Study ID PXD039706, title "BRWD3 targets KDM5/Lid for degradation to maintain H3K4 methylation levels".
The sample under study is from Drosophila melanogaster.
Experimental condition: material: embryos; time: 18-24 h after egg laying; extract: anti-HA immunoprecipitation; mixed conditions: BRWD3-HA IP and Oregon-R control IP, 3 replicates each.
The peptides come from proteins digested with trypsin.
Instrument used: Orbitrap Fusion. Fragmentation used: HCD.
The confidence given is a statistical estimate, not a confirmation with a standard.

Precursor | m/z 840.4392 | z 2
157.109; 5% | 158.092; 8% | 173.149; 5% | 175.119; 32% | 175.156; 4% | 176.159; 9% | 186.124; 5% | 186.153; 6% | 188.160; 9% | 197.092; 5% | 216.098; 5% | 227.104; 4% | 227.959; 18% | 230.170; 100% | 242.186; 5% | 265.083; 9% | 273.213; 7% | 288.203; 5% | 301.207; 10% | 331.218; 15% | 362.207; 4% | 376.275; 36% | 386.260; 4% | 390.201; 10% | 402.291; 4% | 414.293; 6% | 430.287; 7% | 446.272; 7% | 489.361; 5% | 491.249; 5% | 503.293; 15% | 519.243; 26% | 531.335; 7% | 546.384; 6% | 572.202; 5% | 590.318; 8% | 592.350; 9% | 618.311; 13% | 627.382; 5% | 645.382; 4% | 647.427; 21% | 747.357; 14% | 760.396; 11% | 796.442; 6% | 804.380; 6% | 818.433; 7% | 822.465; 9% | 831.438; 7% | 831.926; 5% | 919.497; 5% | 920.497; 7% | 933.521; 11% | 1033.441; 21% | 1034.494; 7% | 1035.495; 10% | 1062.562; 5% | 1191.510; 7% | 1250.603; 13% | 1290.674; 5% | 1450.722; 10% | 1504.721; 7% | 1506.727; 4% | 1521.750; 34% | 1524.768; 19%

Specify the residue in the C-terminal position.
Lysine (K).

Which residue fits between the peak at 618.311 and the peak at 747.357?
Difference 129.046, in line with glutamate (E) (residue mass 129.043).

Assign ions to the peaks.
y1	376.275
y2	489.361
y3	546.384
y4	647.427
y7	933.521
y8	1062.562
y10	1290.674
b1	390.201
b2	519.243
b3	618.311
b4	747.357
b5	804.380
b7	1033.441
b9	1191.510
a1	362.207
a2	491.249
a3	590.318
prec-H2O++	831.438
prec-NH3++	831.926
whole tag	230.170

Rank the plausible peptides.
{"(tmt)-C(cam)EVEGNDTGIK(tmt)": 0.99}

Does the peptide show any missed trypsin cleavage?
None present.

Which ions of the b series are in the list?
b1, b2, b3, b4, b5, b7 and b9.

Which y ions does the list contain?
y1, y2, y3, y4, y7, y8 and y10.